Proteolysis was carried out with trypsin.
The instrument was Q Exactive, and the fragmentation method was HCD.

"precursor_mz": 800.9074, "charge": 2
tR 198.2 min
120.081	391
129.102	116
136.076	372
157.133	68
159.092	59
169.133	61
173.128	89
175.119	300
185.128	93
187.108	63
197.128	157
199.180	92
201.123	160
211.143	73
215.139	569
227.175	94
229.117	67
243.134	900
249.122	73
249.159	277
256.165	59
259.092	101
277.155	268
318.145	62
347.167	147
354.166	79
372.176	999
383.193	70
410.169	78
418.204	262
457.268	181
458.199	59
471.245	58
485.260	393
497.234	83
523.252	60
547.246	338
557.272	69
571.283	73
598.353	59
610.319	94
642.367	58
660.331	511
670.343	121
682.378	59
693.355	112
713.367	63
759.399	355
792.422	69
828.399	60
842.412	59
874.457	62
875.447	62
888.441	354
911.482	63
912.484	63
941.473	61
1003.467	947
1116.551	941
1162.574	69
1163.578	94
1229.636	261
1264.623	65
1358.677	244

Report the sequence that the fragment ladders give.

Precursor (2+) at m/z 800.9074: neutral mass 1599.800 Da.

The y ladder begins at 19.018 (water plus a proton) and is read from the C-terminus:
y1 175.119: +156.101 = R
y3 347.167: +172.048 = maybe D + G; order not shown
y4 418.204: +71.037 = A
y5 547.246: +129.042 = E
y6 660.331: +113.085 = L/I
y7 759.399: +99.068 = V
y8 888.441: +129.042 = E
y9 1003.467: +115.026 = D
y10 1116.551: +113.084 = L/I
y11 1229.636: +113.085 = L/I
y12 1358.677: +129.041 = E
The gap from the last y ion to the whole peptide (MH+) is 242.13, which corresponds to maybe E + L/I, or K + N; order not shown

b series from the N-terminal end, starting value H+ (1.007):
b2 243.134: +242.127 = maybe E + L/I, or K + N; order not shown
b3 372.176: +129.042 = E
b4 485.260: +113.084 = L/I
b6 713.367: +228.107 = maybe D + L/I, or E + V, or M + P; order not shown
b7 842.412: +129.045 = E
b8 941.473: +99.061 = V

So far the sequence reads <242.127>ELLDEVLEA<172.048>R, with masses in place of the unread parts. L = Leu or Ile.

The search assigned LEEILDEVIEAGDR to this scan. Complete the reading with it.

242.127 = LE (calculated 242.127)
172.048 = GD (calculated 172.048)
Peptide mass: 1599.799 Da (calculated).

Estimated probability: 0.99
Fragment matches:
175.119	y1
199.180	int(IL-CO)
201.123	int(LD-CO)
215.139	a2
227.175	int(IL)
229.117	int(LD)
243.134	b2
259.092	int(EE)
347.167	y3
354.166	b3-H2O
372.176	b3
418.204	y4
457.268	a4
471.245	int(EILD)
485.260	b4
547.246	y5
660.331	y6
713.367	b6
759.399	y7
842.412	b7
888.441	y8
941.473	b8
1003.467	y9
1116.551	y10
1229.636	y11
1358.677	y12